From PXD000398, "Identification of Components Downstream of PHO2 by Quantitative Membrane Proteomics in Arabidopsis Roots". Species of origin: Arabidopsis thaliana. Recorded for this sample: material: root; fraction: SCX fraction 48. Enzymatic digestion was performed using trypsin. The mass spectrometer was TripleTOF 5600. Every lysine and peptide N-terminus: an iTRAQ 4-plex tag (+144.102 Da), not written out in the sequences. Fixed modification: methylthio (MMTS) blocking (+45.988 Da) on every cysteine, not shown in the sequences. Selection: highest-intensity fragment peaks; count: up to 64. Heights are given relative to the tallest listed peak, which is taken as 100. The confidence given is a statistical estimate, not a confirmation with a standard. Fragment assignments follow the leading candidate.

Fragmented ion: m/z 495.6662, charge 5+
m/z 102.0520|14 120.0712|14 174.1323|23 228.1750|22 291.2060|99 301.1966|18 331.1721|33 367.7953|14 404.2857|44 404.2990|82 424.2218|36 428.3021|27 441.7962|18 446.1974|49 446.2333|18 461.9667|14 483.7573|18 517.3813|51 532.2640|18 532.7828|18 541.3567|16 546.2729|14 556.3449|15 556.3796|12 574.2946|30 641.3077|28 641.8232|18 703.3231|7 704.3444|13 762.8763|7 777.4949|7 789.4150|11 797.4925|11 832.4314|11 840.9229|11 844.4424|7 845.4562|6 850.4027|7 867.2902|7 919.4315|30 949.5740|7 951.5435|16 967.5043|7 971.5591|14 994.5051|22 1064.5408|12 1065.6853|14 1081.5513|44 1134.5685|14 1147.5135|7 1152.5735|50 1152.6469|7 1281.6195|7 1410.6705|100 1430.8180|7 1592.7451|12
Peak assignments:
404.2990: y2 +IK
517.3813: y3 +L
777.4949: y5 +M(ox)I
331.1721: b2 +GE
446.1974: b3 +D
424.2218: b5++ +KE
994.5051: b6 +F
1081.5513: b7 +S
1152.5735: b8 +A
1281.6195: b9 +E
641.3077: b9++
1410.6705: b10 +E
532.2640: b7-H2O++
1134.5685: b8-H2O
1592.7451: b12-H2O
Sequence: GEDKEFSAEEISSM(ox)ILIK, near certain, 99%
Molecular formula: C100[13C]9H180N23[15N]3O36S | Precursor error: -1.7 ppm | Share of listed intensity explained: 45% | Cleavages seen: 11 of 17 | Protein match: Heat shock 70 kDa protein 3 (HSP70-3, O65719) | Position in protein: 113-130